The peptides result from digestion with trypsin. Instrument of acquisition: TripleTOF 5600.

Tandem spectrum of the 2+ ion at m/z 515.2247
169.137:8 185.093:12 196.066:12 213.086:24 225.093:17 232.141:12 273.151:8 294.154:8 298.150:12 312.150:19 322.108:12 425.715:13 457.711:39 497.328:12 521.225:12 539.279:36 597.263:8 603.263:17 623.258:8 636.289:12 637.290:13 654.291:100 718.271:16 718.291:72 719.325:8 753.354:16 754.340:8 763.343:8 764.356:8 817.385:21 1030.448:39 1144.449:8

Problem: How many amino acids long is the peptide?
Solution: 9 residues long.

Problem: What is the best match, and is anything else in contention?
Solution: DPVDSHM(ox)GR
Chance of being right: 99%

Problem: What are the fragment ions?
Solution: 232.141 [y2], 603.263 [y5], 718.291 [y6], 457.711 [y8²⁺], 213.086 [b2], 312.150 [b3], 654.291 [y6-CH4SO], 185.093 [a2]

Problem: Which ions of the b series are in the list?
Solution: b2 and b3.

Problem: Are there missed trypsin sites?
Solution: Missed sites: 0.